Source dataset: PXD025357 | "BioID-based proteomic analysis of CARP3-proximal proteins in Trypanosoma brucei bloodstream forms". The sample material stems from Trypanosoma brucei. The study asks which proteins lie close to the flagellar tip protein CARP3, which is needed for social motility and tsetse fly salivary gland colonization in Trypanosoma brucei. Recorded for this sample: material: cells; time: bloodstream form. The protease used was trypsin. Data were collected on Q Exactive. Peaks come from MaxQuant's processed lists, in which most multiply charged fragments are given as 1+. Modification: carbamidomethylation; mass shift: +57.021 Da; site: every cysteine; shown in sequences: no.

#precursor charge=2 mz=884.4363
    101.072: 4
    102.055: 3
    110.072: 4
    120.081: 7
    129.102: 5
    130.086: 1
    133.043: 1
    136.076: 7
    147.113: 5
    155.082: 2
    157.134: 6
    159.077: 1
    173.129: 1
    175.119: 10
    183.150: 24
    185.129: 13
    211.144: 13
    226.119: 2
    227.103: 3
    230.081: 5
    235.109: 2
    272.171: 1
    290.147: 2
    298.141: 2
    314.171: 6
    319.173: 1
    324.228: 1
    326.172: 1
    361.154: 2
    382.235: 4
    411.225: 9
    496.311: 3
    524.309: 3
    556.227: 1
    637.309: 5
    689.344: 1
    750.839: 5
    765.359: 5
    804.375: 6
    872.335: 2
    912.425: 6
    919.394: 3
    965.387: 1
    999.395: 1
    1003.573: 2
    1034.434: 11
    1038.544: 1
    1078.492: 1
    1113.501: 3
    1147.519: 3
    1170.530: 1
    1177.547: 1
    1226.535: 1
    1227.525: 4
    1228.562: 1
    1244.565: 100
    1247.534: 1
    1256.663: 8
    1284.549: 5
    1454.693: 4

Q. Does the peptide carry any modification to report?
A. No reportable modification.

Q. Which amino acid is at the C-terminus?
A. Lysine, symbol K.

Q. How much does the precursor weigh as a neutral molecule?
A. (m/z − 1.00728) × 2 = 1766.858 Da.

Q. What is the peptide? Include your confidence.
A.
1) IAEPIPIDDDNEAEVK (99%)

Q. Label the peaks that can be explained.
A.
m/z 1244.565: y11
m/z 183.150: internal PI-CO
m/z 211.144: internal PI
m/z 185.129: b2
m/z 1034.434: y9
m/z 411.225: b4
m/z 314.171: b3
m/z 157.134: a2
m/z 804.375: y7
m/z 129.102: y1-H2O
m/z 147.113: y1
m/z 1454.693: y13
m/z 102.055: E immonium
m/z 227.103: internal EP
m/z 524.309: b5
m/z 919.394: y8
m/z 496.311: a5
m/z 1147.519: y10
m/z 298.141: internal AEP
m/z 324.228: internal IPI
m/z 556.227: internal PIDDD
m/z 130.086: y1-NH3
m/z 326.172: internal PID
m/z 689.344: y6